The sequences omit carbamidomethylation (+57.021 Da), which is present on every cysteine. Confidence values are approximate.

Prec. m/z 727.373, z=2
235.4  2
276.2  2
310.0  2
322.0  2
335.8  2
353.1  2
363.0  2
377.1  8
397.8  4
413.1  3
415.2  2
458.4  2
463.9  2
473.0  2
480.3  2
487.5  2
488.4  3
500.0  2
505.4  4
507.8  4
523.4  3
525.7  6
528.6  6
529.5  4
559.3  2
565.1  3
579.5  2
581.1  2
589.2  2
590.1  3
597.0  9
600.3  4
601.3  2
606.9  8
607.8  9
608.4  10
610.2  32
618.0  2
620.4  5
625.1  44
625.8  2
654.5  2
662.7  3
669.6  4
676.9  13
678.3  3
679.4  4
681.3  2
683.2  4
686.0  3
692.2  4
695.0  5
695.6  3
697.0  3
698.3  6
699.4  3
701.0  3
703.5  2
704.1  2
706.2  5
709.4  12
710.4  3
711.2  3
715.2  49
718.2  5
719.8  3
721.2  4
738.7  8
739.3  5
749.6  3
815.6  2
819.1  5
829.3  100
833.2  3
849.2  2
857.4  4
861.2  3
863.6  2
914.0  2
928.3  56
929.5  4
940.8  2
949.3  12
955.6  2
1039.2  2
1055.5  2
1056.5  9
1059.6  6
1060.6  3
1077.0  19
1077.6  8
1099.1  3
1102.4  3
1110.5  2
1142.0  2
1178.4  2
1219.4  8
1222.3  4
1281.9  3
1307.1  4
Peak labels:
y3 +TEK 377.1
y6 +PIQ 715.2
y7 +N 829.3
y8 +V 928.3
y9 +Q 1056.5
y10(2+) +Y 610.2
b5 625.1
b6 +N 739.3
b8 +PI 949.3
b9 +Q 1077.6
b10 +T 1178.4
b6-H2O 721.2
a5 597.0
Best match: SFYQVNPIQTEK [firm]
Bonds covered: 8 of 11; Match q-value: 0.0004; Protein's organism: Trichococcus patagoniensis; Stretches of unproven order: S1-F2, P7-I8, E11-K12

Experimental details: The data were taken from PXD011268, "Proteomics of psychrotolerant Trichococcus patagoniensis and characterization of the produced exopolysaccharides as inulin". The sample was prepared from Trichococcus patagoniensis. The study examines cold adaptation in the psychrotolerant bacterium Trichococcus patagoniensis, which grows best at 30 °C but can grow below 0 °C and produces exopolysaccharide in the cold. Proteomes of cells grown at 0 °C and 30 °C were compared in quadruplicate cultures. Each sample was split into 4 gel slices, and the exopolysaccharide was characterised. Recorded for this sample: strain: DSM 18806T; material: cells; treatment: growth at 0 °C; extract: French press lysate, in-gel tryptic digest; fraction: gel slice b. The protein sample was treated with trypsin for digestion. These are CID spectra acquired on LTQ Orbitrap. Low-resolution MS/MS; allow 0.5 m/z on fragment masses.